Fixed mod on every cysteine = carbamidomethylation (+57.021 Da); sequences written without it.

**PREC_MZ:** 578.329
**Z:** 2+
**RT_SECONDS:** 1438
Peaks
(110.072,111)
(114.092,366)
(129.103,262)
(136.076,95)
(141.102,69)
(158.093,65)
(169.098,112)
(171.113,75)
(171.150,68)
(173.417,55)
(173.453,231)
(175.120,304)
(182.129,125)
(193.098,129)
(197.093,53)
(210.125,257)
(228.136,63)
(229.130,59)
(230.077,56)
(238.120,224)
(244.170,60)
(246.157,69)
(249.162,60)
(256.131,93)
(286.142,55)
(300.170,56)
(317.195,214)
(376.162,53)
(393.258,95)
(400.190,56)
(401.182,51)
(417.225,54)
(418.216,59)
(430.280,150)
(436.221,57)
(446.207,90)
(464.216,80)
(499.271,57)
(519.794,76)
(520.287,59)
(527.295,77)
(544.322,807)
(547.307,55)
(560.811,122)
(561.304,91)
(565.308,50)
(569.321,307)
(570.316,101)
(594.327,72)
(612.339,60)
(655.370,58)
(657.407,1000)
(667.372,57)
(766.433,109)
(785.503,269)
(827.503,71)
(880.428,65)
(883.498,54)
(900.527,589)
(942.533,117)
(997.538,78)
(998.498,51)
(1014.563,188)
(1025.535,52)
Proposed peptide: (ac)-VNDKLNLAAR (fairly confident)
PTMs: acetylation on the N-terminus
Molecular formula: C49H86N16O16
Explained intensity: 61%
Bonds covered: 9 of 9
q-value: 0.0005
Species: Fusobacterium nucleatum
Order not fixed by the main ion series: none
Ions assigned: y6 at 657.41, y5 at 544.32, y8 at 900.53, a1 at 114.09, precursor-H2O++ at 569.32, y1 at 175.12, y7 at 785.50, b2-H2O at 238.12, y3 at 317.20, y9 at 1014.56, y4 at 430.28, y7++ at 393.26, b2 at 256.13, y9-NH3 at 997.54, y5-NH3 at 527.30, b5-H2O at 594.33, y2 at 246.16, y1-NH3 at 158.09, a2 at 228.14, b5 at 612.34, y2-NH3 at 229.13, y9-NH3++ at 499.27, internal ND at 230.08, y3-NH3 at 300.17, y8-NH3 at 883.50

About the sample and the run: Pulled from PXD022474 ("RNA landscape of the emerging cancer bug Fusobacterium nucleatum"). The biological material was derived from Fusobacterium nucleatum subsp. nucleatum ATCC 23726. Sample conditions: strain: ATCC 23726. The protein sample was treated with trypsin for digestion. Instrument and fragmentation method: Orbitrap Fusion, HCD.